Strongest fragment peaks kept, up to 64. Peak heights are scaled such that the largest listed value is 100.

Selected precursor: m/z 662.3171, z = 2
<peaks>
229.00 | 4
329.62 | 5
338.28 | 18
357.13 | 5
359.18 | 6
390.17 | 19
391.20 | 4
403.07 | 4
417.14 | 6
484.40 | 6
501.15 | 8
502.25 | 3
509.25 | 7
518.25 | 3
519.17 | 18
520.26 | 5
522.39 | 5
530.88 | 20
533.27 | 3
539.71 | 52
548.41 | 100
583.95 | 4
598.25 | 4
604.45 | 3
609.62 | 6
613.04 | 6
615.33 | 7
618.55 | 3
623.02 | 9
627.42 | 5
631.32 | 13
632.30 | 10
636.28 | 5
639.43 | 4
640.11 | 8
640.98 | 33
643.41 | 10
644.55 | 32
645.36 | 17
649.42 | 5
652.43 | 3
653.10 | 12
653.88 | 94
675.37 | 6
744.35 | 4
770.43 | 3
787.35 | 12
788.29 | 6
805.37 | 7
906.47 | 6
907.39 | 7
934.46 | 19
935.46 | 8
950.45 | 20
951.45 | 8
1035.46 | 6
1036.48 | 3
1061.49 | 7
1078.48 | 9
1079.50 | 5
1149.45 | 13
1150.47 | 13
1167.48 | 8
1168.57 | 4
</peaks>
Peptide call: VEQYERETNR 99%
Modified residues: none
Molecular formula: C54H86N18O21
Precursor mass error: -1.4 ppm
Matched intensity: 43%
Bond coverage: 7 of 9
Source protein: ORC ubiquitin ligase 1 (Obi1, Q8K2Y0)
Residues: 226-235
Taxon: Mus musculus
Assigned peaks: b(2) at 229.00; y(5)(2+) at 338.28; b(3) at 357.13; y(3) at 390.17; y(3) iso1 at 391.20; y(7)(2+) at 484.40; y(4)-H2O at 501.15; y(4) at 519.17; y(8)(2+) at 548.41; b(5)-H2O at 631.32; b(5) at 649.42; precursor-H2O(2+) at 653.10; y(5) at 675.37; b(6)-H2O or y(6)-NH3 at 787.35; b(6) at 805.37; a(7) at 906.47; b(7) at 934.46; b(7) iso1 at 935.46; y(7)-NH3 at 950.45; y(7)-NH3 iso1 at 951.45; b(8) at 1035.46; b(8) iso1 at 1036.48; y(8)-NH3 at 1078.48; y(8)-NH3 iso1 at 1079.50; b(9) at 1149.45

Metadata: The biological material was derived from Mus musculus. Sample details: strain: Neuro2A; material: cells; extract: FLAG immunoprecipitate. Protease for the digest: trypsin. For these measurements the instrument was LTQ Orbitrap. Fragment masses are of low resolution, good to about 0.5 m/z.